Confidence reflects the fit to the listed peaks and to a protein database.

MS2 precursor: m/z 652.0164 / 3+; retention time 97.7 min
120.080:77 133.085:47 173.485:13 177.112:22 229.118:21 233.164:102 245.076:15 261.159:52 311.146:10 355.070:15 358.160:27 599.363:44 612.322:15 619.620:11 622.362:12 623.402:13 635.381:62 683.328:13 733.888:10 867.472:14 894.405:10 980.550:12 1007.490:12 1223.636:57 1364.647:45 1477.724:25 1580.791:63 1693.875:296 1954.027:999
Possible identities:
#1 FILDEIGADIEDRHIVV (strong)
Modifications: none; Elemental formula: C88H140N22O28; Calculated mass: 1953.0207 Da; Error: +3.4 ppm; Explained intensity: 82%; Backbone bonds with an ion: 6 of 16; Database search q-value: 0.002; Taxon: Homo sapiens; Observed mass: 1953.027 Da; Order not shown by the fragments: F1-I2, D4-I6, G7-D9, E11-D12, R13-V17
Fragment ions:
  1954.027 parent
  1693.875 y15
  233.164 a2
  120.080 immonium F
  1580.791 y14
  1223.636 y11
  261.159 b2
  358.160 int(LDE)
  612.322 y11 2+
  867.472 y7
  623.402 y5
  980.550 y8

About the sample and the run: Sample from Homo sapiens. Recorded for this sample: run type: fraction series; strain: SK-N-MC expressing HLA-A*02:01; material: cells; health: Ewing sarcoma; treatment: untreated; extract: HLA class I peptides (bb7.2 immunoprecipitation); fraction: 9. The peptides were not produced by a protease digestion step. The instrument was Orbitrap Fusion.